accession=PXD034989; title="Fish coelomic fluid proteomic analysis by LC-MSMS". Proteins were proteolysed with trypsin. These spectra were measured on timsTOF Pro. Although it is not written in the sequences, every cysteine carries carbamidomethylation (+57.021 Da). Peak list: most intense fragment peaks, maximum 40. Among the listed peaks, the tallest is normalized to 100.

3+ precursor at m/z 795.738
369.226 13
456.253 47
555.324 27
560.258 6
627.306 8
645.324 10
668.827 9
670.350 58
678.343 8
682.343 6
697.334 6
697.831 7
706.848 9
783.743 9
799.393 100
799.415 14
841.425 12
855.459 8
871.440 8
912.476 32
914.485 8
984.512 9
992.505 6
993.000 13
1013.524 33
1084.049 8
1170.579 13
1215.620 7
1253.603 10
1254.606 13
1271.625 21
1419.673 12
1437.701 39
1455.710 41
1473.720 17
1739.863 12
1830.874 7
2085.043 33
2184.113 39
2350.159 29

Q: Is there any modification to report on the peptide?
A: No modification to report.

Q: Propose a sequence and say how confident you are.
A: NSVTSRPLEGETTTLEDVSPPR
Match confidence: 99%
Not ruled out: -

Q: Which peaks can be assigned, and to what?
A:
| m/z | ion |
|---|---|
| 369.226 | y3 |
| 456.253 | y4 |
| 555.324 | y5 |
| 627.306 | b12-H2O²⁺ |
| 645.324 | b6 |
| 670.350 | y6 |
| 799.393 | y7 |
| 855.459 | b8 |
| 912.476 | y8 |
| 984.512 | b9 |
| 992.505 | y18²⁺ |
| 993.000 | y18²⁺+i |
| 1013.524 | y9 |
| 1084.049 | y20-NH3²⁺ |
| 1170.579 | b11 |
| 1215.620 | y11 |
| 1253.603 | b12-H2O |
| 1254.606 | b12-NH3 |
| 1271.625 | b12 |
| 1455.710 | b14-H2O |
| 1473.720 | b14 |
| 1830.874 | b17 |
| 2085.043 | y19 |
| 2184.113 | y20 |

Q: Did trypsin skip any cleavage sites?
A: None.

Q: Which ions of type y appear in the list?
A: y3, y4, y5, y6, y7, y8, y9, y11, y18, y19 and y20.

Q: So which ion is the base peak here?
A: That's y7 at m/z 799.393, in other words the last 7 residues (EDVSPPR), charge 1+.